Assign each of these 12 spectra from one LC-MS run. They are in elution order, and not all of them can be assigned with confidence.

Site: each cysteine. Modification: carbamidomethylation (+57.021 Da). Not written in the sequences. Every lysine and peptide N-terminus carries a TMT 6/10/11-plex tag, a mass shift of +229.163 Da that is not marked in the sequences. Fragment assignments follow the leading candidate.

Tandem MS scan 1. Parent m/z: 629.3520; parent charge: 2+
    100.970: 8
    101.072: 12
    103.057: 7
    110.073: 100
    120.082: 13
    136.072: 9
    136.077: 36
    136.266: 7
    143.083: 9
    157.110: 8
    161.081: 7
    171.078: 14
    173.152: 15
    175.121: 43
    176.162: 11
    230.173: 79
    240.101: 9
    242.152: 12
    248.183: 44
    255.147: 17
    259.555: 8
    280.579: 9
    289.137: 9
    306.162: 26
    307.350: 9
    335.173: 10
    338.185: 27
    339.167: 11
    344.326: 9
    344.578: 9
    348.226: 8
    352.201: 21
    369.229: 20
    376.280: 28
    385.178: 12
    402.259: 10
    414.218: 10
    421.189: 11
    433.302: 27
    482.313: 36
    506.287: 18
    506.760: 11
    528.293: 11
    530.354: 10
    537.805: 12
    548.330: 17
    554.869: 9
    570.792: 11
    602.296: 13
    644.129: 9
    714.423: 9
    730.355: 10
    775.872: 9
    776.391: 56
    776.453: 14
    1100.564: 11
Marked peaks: y1+ at 175.121, y3+ at 369.229, y4+ at 482.313, b2+ at 402.259, b5+ at 776.391, y1-H2O+ at 157.110, y2-NH3+ at 255.147, y3-NH3+ at 352.201, cleaved tag at 230.173
Likeliest peptide: TAVCDIPPR [0.65]

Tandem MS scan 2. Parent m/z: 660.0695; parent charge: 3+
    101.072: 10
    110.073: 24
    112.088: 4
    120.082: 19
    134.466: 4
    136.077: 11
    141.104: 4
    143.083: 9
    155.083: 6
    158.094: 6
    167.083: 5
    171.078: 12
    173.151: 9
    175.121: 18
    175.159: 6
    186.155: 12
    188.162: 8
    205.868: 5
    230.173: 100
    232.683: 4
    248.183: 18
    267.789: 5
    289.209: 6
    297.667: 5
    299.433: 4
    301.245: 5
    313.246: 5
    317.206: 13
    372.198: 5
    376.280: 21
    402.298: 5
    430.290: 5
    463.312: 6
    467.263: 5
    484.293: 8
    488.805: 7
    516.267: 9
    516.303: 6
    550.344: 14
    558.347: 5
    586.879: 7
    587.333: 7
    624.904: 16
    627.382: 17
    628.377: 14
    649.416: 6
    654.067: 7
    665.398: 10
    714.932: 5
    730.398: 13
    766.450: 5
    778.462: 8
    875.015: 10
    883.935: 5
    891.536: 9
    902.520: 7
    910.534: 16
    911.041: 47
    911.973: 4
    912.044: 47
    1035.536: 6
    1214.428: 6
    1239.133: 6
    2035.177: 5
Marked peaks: y1+ at 376.280, y2+ at 463.312, y3+ at 550.344, y4+ at 649.416, y5+ at 778.462, y6+ at 891.536, y7++ at 624.904, b1+ at 317.206, b2+ at 430.290, b3+ at 558.347, b5+ at 730.398, b8++ at 665.398, b9++ at 714.932, y10-NH3++ at 766.450, a1+ at 289.209, a2+ at 402.298, p-H2O+++ at 654.067, immonium Q at 101.072, cleaved tag at 230.173
Likeliest peptide: SLQGDKLEVSSK [0.99]

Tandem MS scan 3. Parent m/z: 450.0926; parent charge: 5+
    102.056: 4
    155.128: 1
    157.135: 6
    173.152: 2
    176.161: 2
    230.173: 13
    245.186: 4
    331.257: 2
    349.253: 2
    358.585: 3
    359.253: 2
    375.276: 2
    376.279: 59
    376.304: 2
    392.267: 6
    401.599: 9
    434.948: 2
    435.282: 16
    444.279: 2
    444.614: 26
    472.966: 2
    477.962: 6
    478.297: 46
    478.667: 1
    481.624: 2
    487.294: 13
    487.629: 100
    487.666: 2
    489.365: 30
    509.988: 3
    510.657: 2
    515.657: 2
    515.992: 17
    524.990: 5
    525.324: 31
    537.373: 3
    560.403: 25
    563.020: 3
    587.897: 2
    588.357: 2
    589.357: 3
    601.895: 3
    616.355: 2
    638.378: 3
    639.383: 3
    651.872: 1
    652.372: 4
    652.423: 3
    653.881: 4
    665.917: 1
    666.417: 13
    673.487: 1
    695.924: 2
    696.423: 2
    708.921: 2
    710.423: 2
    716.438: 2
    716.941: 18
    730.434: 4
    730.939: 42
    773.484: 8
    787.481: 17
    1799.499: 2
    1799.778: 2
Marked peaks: y1+ at 376.279, y2+ at 489.365, y2++ at 245.186, y3+ at 560.403, y4+ at 673.487, y9++ at 651.872, b3++ at 537.373, b3+++ at 358.585, b4++ at 601.895, b4+++ at 401.599, b5++ at 666.417, b5+++ at 444.614, b6++ at 730.939, b6+++ at 487.629, b7++ at 787.481, b7+++ at 525.324, b8+++ at 563.020, y1-NH3+ at 359.253, int. KEE at 616.355, immonium E at 102.056, cleaved tag at 230.173
Likeliest peptide: KKEEEELIALK [0.99]

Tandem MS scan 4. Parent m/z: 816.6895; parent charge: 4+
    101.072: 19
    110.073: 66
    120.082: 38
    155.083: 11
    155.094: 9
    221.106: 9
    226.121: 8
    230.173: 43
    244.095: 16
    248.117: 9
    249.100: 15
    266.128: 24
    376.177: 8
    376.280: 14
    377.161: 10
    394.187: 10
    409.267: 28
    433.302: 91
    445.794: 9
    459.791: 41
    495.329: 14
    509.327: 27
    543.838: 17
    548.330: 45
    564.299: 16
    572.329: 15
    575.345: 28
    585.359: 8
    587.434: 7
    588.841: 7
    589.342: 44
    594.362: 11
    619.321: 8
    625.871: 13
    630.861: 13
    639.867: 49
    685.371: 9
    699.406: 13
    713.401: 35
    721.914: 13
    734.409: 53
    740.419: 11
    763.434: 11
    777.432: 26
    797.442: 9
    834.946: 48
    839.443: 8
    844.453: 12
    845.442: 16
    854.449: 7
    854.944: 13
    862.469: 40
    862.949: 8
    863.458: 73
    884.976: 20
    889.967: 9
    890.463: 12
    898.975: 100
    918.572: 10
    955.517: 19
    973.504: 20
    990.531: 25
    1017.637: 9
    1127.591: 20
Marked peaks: y1+ at 376.280, y2+ at 433.302, y3+ at 548.330, y4+ at 734.409, y5+ at 862.469, y6+ at 990.531, y7+ at 1127.591, y7++ at 564.299, b1+ at 587.434, b3++ at 409.267, b4+ at 918.572, b4++ at 459.791, b5+ at 1017.637, b5++ at 509.327, b6++ at 589.342, b7++ at 639.867, b8++ at 713.401, b9++ at 777.432, b10++ at 834.946, b11++ at 863.458, b12++ at 898.975, b13++ at 955.517, y5-H2O+ at 844.453, y5-NH3+ at 845.442, y6-NH3+ at 973.504, y8-H2O++ at 619.321, b7-H2O++ at 630.861, b11-H2O++ at 854.449, b11-NH3++ at 854.944, b12-H2O++ at 889.967, b12-NH3++ at 890.463, int. QD at 244.095, int. QH at 266.128, int. QHQ at 394.187, immonium Q at 101.072, immonium H at 110.073, immonium F at 120.082, cleaved tag at 230.173
Likeliest peptide: KTETVCTFQDGALVQHQQWDGK [0.99]

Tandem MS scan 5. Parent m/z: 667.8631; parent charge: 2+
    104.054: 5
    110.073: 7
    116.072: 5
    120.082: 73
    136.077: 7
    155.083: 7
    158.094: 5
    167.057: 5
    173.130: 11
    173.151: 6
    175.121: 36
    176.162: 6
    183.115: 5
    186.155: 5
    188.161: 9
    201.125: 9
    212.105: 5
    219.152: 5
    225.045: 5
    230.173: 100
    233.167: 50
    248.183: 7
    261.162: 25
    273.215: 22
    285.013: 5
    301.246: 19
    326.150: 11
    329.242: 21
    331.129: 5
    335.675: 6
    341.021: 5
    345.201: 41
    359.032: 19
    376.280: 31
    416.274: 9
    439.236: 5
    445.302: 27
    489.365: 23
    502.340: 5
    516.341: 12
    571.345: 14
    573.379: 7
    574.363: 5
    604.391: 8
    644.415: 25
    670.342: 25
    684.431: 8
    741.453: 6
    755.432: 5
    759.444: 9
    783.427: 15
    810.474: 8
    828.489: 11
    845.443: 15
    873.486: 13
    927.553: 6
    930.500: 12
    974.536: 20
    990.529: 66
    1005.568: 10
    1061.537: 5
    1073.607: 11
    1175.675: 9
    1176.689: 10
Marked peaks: y1+ at 175.121, y8+ at 990.529, b1+ at 345.201, b4+ at 670.342, b5+ at 783.427, b6+ at 930.500, b7+ at 1061.537, y1-NH3+ at 158.094, a5+ at 755.432, int. PNN at 326.150, int. PNNL at 439.236, immonium M at 104.054, immonium F at 120.082, cleaved tag at 230.173
Likeliest peptide: DPNNLFMVR [0.99]

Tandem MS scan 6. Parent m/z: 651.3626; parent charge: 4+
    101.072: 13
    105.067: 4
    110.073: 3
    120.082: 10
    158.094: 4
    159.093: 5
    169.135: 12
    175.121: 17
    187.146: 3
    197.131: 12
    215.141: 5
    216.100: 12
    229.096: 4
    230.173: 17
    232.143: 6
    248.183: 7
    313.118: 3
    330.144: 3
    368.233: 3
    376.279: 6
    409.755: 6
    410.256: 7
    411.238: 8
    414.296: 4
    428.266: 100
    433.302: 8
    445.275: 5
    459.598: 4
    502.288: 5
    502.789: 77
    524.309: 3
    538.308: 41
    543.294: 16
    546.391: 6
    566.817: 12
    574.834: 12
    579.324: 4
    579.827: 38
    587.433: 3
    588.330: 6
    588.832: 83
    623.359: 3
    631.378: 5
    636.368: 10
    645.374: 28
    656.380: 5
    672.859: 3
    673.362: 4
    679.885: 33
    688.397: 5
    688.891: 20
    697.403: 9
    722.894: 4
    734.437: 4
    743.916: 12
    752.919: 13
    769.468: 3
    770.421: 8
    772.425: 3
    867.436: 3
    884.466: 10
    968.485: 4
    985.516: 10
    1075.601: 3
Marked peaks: y1+ at 175.121, y2+ at 232.143, y4+ at 428.266, y5+ at 543.294, y6+ at 656.380, y7+ at 770.421, y8+ at 884.466, y9+ at 985.516, b1+ at 587.433, b3++ at 409.755, b4++ at 445.275, b5++ at 502.789, b6+ at 1075.601, b6++ at 538.308, b7++ at 588.832, b8++ at 645.374, b9++ at 688.891, b10++ at 752.919, y1-NH3+ at 158.094, y4-H2O+ at 410.256, y4-NH3+ at 411.238, y8-NH3+ at 867.436, y9-NH3+ at 968.485, b7-H2O++ at 579.827, b8-H2O++ at 636.368, b9-H2O++ at 679.885, b10-H2O++ at 743.916, int. PV-CO at 169.135, int. TL-CO at 187.146, int. PV at 197.131, int. TL at 215.141, int. SQ at 216.100, int. NN at 229.096, int. TNN at 330.144, immonium Q at 101.072, cleaved tag at 230.173
Likeliest peptide: KACADATLSQITNNIDPVGR [0.99]

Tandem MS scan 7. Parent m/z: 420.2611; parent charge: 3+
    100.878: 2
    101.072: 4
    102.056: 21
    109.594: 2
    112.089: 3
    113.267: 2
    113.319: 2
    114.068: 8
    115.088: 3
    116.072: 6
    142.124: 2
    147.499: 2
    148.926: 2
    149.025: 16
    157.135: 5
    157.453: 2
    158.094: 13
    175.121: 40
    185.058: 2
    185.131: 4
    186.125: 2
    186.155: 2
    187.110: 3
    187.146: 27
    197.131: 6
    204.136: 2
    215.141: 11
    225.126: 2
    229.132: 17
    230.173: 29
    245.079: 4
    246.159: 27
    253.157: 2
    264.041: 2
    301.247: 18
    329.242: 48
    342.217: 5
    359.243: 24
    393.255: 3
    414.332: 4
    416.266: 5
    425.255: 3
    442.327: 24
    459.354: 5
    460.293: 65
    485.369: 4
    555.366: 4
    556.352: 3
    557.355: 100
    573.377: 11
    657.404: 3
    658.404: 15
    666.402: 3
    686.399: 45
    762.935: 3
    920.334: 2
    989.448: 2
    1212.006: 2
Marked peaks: y1+ at 175.121, y2+ at 246.159, y3+ at 359.243, y4+ at 460.293, y5+ at 573.377, b1+ at 329.242, b2+ at 442.327, b3+ at 557.355, b4+ at 686.399, y1-NH3+ at 158.094, y2-NH3+ at 229.132, y3-NH3+ at 342.217, y5-H2O+ at 555.366, y5-NH3+ at 556.352, a1+ at 301.247, a2+ at 414.332, a4+ at 658.404, int. LA-CO at 157.135, int. LA at 185.131, int. LT-CO at 187.146, int. LT-H2O at 197.131, int. LT at 215.141, int. DE at 245.079, immonium E at 102.056, immonium R-NH3 at 112.089, cleaved tag at 230.173
Likeliest peptide: VLDELTLAR [0.99]

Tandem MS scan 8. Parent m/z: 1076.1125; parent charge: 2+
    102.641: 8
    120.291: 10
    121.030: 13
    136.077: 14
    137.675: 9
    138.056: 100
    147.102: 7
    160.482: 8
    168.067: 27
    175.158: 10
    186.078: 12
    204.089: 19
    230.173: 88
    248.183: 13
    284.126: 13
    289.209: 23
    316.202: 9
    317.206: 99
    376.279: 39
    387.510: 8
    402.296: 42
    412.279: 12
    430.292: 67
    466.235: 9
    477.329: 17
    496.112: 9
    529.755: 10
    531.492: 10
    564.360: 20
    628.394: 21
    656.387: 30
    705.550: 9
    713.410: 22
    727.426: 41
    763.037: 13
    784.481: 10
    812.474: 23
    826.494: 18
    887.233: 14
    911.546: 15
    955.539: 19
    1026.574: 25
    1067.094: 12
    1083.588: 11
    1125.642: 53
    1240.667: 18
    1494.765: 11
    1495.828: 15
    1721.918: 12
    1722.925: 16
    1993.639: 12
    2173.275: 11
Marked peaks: y1+ at 376.279, y2+ at 477.329, y3+ at 564.360, y4+ at 727.426, y5+ at 826.494, y6+ at 955.539, y8+ at 1125.642, y9+ at 1240.667, y12+ at 1495.828, y14+ at 1721.918, b1+ at 317.206, b2+ at 430.292, b4+ at 656.387, b5+ at 713.410, b6+ at 812.474, b7+ at 911.546, b8+ at 1026.574, b9+ at 1083.588, b2-H2O+ at 412.279, a1+ at 289.209, a2+ at 402.296, a4+ at 628.394, a6+ at 784.481, p-H2O++ at 1067.094, int. PEG at 284.126, immonium Y at 136.077, cleaved tag at 230.173, y14+ 13C at 1722.925
Likeliest peptide: SLPEGVVDGIEVYSTK [0.99]

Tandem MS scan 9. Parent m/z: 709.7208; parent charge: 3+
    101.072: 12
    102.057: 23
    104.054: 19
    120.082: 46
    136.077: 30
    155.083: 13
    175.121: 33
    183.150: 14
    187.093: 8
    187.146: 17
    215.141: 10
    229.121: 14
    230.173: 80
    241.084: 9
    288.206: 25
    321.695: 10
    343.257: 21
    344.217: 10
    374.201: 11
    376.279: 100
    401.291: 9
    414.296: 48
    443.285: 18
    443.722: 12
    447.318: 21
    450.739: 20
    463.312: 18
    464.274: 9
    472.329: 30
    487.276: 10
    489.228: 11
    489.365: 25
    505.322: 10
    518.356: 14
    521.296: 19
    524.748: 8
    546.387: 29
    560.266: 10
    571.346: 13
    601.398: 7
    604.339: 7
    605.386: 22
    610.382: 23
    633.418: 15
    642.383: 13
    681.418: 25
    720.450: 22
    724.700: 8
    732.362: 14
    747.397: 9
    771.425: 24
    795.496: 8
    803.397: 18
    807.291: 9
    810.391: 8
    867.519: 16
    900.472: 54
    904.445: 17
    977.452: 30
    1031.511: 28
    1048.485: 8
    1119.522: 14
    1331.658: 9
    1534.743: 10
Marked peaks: y1+ at 376.279, y2+ at 463.312, y3+ at 610.382, y4+ at 681.418, b2+ at 464.274, b3+ at 521.296, b5+ at 747.397, b7+ at 977.452, b8+ at 1048.485, b9+ at 1119.522, immonium E at 102.057, immonium F at 120.082, immonium Y at 136.077, cleaved tag at 230.173
Likeliest peptide: YAGPEDDAAITLAFSK [0.90]
Apparently also in the isolation window: NVQAEEMVEFSSGLK, charge 3, m/z 709.38; its peaks: b2+ at 443.285, y2+ at 489.365, y3+ at 546.387, b3+ at 571.346, y4+ at 633.418, b4+ at 642.383, y5+ at 720.450, b5+ at 771.425, y6+ at 867.519, b6+ at 900.472, b7+ at 1031.511

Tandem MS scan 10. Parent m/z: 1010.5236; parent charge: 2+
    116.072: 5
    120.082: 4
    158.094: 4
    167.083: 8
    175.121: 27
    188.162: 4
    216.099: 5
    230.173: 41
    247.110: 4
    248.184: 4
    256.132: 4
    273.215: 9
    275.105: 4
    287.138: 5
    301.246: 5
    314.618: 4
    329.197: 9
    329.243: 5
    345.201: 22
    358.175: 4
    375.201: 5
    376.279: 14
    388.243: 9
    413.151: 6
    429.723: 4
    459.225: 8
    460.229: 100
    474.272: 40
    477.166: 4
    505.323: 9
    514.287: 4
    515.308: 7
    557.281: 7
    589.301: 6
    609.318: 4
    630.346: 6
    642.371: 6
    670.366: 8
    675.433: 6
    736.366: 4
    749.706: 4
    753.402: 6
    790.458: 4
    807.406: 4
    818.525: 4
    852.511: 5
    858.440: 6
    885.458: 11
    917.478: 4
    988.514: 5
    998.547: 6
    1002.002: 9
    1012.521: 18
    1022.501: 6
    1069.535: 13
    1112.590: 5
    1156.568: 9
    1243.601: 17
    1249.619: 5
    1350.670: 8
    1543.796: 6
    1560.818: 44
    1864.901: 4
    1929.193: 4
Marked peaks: y1+ at 175.121, y3+ at 375.201, y4+ at 474.272, y5+ at 589.301, y6+ at 736.366, y7+ at 807.406, y9+ at 1022.501, y11+ at 1249.619, y12+ at 1350.670, y14+ at 1560.818, b1+ at 345.201, b2+ at 460.229, b3+ at 557.281, b4+ at 670.366, b6+ at 885.458, b7+ at 998.547, b8+ at 1112.590, y1-NH3+ at 158.094, y2-NH3+ at 287.138, y3-NH3+ at 358.175, y14-NH3+ at 1543.796, b5-H2O+ at 753.402, a4+ at 642.371, p-NH3++ at 1002.002, int. TN at 216.099, immonium F at 120.082, cleaved tag at 230.173
Likeliest peptide: DDPLTNLNTAFDVAER [0.99]

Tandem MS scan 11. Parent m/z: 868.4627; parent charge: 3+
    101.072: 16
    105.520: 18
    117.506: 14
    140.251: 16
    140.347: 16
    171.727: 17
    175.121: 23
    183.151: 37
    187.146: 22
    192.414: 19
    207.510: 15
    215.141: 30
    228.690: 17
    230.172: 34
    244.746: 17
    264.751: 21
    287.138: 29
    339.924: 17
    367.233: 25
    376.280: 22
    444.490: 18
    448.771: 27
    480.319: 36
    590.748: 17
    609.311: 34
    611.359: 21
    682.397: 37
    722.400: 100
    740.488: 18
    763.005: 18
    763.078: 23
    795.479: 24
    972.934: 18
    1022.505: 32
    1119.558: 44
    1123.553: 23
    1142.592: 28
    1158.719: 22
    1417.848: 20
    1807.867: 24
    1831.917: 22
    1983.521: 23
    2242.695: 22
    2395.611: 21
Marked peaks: y1+ at 175.121, y8+ at 1022.505, y9+ at 1123.553, b1+ at 367.233, b2+ at 480.319, b3+ at 611.359, b4+ at 682.397, b5+ at 795.479, b6++ at 448.771, b8+ at 1142.592, y2-NH3+ at 287.138, immonium Q at 101.072, cleaved tag at 230.172
Likeliest peptide: HLMALTMDPLQTASVQWFER [0.90]

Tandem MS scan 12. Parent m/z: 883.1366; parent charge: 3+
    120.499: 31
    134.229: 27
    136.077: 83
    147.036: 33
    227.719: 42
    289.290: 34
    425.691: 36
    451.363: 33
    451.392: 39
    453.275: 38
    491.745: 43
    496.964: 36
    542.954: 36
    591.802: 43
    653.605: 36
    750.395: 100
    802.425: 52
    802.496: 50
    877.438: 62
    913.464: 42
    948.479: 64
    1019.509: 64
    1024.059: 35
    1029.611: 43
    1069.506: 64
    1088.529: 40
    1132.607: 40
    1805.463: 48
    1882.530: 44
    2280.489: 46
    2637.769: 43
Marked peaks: y8+ at 877.438, y9+ at 948.479, y10+ at 1019.509, y11+ at 1132.607, b4+ at 750.395, b5+ at 913.464, y7-H2O+ at 802.425, b7-H2O+ at 1069.506, immonium Y at 136.077
Likeliest peptide: YDELYSSLTTLLAAGSQLDTTR [0.90]

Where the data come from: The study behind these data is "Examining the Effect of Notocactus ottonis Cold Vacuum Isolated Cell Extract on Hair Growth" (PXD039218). Skin proteins extracted, FASP trypsin digestion, TMT 10-plex labelling, basic pH reversed-phase stage-tip fractionation into 12 fractions, LC-MS/MS on Q Exactive. Conditions of this sample: organism: Mus musculus; material: skin; treatment: vehicle (propylene glycol, ethanol, water); time: 1 week; fraction: 4. The digest was prepared with trypsin. Mass spectrometer: Q Exactive. Fragmentation method: HCD.